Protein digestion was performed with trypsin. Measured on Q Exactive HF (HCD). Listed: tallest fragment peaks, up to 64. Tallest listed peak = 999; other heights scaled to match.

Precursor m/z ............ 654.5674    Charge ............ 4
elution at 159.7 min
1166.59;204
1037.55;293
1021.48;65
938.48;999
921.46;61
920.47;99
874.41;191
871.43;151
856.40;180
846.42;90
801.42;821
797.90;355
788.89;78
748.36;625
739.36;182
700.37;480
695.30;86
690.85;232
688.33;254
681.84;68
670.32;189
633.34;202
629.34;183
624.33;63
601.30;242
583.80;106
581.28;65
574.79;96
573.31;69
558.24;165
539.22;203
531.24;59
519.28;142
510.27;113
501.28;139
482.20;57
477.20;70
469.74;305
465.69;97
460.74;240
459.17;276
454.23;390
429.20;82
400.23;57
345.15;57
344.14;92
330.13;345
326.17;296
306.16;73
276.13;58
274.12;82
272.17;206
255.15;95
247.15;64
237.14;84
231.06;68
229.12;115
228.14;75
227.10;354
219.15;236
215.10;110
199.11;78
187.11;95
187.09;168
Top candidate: PEVQFSWFVDDVEVHTAQTQPR
P(correct): 99%
Alternative assignments: none
Mods: none
Molecular formula: C118H171N31O37
Error: -1.8 ppm
Precursor neutral mass: 2614.240 Da
Order taken from the database: P1-E2, P21-R22
Peaks accounted for: 938.48 (y8), 801.42 (y7), 748.36 (y13^2+), 700.37 (y6), 454.23 (b4), 797.90 (y14^2+), 227.10 (b2), 330.13 (int VDD), 469.74 (y8^2+), 326.17 (b3), 1037.55 (y9), 459.17 (int DDVE), 688.33 (b6), 601.30 (b5), 460.74 (y8-H2O^2+), 219.15 (int FV-CO), 690.85 (y12^2+), 272.17 (y2), 1166.59 (y10), 633.34 (y11^2+), 874.41 (b7), 670.32 (b6-H2O), 629.34 (y5), 739.36 (y13-H2O^2+), 856.40 (b7-H2O), 871.43 (y15^2+), 519.28 (y9^2+), 501.28 (y4), 229.12 (int EV), 510.27 (y9-H2O^2+), 215.10 (int VD), 583.80 (y10^2+), 920.47 (y8-H2O), 574.79 (y10-H2O^2+), 187.11 (int VD-CO), 255.15 (y2-NH3), 344.14 (int DVE), 846.42 (a7), 237.14 (int VH), 429.20 (int VDDV), 274.12 (int SW), 199.11 (a2), 788.89 (y14-H2O^2+), 228.14 (int VQ), 477.20 (int FVDD), 573.31 (a5), 231.06 (int DD), 681.84 (y12-H2O^2+), 1021.48 (b8), 247.15 (int FV), 624.33 (y11-H2O^2+), 921.46 (y8-NH3), 276.13 (int QF), 400.23 (y3)